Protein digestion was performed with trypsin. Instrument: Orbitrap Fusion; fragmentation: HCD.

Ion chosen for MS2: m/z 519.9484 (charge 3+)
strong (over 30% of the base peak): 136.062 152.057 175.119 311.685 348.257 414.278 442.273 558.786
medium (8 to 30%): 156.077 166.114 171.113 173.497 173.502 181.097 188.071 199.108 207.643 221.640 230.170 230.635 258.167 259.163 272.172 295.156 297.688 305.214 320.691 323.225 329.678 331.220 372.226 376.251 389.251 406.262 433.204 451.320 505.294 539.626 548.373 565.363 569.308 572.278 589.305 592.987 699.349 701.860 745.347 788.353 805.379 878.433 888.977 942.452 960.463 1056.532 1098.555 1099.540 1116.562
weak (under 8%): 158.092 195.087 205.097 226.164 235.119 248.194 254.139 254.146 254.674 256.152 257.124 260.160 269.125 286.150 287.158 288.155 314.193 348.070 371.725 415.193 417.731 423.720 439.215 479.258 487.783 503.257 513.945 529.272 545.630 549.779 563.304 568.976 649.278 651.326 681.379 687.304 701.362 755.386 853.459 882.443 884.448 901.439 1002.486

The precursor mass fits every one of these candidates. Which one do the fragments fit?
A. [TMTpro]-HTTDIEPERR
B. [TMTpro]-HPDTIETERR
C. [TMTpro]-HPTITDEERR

[TMTpro]-HPTITDEERR, option C. Matched b and y ions stand at 9 for A, 10 for B and 12 for C.

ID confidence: 0.99
Matched peaks: 158.092 = y1-NH3 | 166.114 = y2++ | 175.119 = y1 | 221.640 = b1++ | 230.635 = y3++ | 286.150 = y4-H2O++ | 295.156 = y4++ | 305.214 = whole tag | 311.685 = b3-H2O++ | 314.193 = y2-NH3 | 320.691 = b3++ | 331.220 = y2 | 414.278 = a1 | 415.193 = EER internal | 442.273 = b1 | 513.945 = p-H2O+++ | 549.779 = y9-H2O++ | 558.786 = y9++ | 572.278 = y4-NH3 | 589.305 = y4 | 687.304 = y5-NH3 | 788.353 = y6-NH3 | 805.379 = y6 | 901.439 = y7-NH3 | 1002.486 = y8-NH3 | 1099.540 = y9-NH3 | 1116.562 = y9